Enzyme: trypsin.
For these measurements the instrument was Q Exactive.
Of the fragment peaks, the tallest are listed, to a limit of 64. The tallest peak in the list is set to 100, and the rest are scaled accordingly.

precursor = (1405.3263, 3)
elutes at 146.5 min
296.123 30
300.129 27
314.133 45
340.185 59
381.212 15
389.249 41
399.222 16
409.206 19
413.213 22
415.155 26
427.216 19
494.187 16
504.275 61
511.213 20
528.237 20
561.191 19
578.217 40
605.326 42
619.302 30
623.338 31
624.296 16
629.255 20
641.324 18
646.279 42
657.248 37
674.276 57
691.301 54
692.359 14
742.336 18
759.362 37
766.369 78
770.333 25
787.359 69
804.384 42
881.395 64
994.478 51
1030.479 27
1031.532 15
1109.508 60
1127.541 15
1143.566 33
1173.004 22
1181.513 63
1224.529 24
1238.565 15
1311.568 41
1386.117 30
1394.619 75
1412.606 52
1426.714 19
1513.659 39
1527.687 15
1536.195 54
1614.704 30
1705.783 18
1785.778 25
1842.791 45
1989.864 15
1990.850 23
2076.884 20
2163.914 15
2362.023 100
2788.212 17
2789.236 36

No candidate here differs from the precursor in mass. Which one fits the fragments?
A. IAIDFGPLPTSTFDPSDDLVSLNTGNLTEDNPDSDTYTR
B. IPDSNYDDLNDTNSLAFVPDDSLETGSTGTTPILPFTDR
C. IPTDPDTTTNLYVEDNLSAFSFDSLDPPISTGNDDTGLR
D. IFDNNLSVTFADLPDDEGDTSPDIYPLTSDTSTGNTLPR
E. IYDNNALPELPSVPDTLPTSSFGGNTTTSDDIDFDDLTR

E: IYDNNALPELPSVPDTLPTSSFGGNTTTSDDIDFDDLTR. Looking at matched b and y ions, we get 1 for A, 0 for B, 1 for C, 2 for D and 28 for E.

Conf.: 0.99
Ion assignments: y22 (2362.023), y6 (766.369), y26 2+ (1394.619), b7-NH3 (787.359), y7 (881.395), y22 2+ (1181.513), y4 (504.275), y9 (1109.508), internal LPE (340.185), b6-NH3 (674.276), b6 (691.301), y29 2+ (1536.195), y12 (1412.606), y8 (994.478), y17 (1842.791), internal PDT (314.133), b7 (804.384), y3 (389.249), y11 (1311.568), y13 (1513.659), y26 13C (2789.236), b10 (1143.566), internal PELPSV (623.338), internal PDT-H2O (296.123), y26-NH3 2+ (1386.117), y14 (1614.704), y5 (619.302), b9 (1030.479), internal NNA (300.129), internal DNNA (415.155), y16 (1785.778), y10 (1224.529), internal NNAL (413.213), y22-NH3 2+ (1173.004), y19 (2076.884), internal ELPS (427.216), b13 (1426.714), y32 2+ (1705.783), y26 (2788.212), internal LPTS (399.222), y29-NH3 2+ (1527.687), y18 (1989.864), internal PSVP (381.212), y20 (2163.914)